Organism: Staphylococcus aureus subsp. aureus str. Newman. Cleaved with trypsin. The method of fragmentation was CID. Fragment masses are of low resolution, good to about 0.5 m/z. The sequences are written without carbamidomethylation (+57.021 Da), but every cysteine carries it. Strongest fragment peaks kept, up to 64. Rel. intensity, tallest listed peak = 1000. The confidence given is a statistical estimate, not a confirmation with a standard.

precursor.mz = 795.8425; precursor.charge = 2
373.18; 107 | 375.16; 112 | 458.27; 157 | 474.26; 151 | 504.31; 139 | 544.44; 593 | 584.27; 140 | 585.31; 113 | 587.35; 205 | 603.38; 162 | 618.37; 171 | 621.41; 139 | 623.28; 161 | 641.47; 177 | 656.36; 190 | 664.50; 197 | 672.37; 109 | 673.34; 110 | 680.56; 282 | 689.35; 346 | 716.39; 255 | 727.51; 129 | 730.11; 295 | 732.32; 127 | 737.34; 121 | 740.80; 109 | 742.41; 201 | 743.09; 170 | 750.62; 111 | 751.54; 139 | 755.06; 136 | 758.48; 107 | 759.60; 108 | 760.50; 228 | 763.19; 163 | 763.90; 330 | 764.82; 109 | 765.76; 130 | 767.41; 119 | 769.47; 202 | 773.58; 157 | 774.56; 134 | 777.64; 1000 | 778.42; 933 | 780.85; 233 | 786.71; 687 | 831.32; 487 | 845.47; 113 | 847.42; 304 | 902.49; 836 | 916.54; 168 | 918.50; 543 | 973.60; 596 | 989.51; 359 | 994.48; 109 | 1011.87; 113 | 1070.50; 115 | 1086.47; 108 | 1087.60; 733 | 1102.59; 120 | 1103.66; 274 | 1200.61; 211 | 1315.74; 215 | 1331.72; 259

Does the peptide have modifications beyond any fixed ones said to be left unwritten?
Yes, it carries oxidation on M1 and a heavy SILAC label on R14.

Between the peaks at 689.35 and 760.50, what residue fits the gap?
Between the peaks lies a gap of 71.15, matching alanine (A), for which the residue mass is 71.04.

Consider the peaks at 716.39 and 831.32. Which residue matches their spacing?
Observed 114.93, residue mass 115.03, matched to aspartate (D).

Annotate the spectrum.
458.27: y4; 587.35: y5 +E; 716.39: y6 +E; 831.32: y7 +D; 902.49: y8 +A; 973.60: y9 +A; 1087.60: y10 +N; 544.44: y10++; 1200.61: y11 +L; 1315.74: y12 +D; 504.31: b4; 618.37: b5 +N; 689.35: b6 +A; 760.50: b7 +A; 1070.50: y10-NH3; 373.18: b3-H2O; 672.37: b6-NH3; 742.41: b7-H2O; 786.71: p-H2O++

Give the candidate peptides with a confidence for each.
M[+15.9949]QDLNAADEEAAMR[+10.0083], probability 0.99

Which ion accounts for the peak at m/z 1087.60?
Peak at m/z 1087.60, assigned y10: the last 10 residues (NAADEEAAMR), charge 1+.

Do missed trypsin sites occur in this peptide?
No.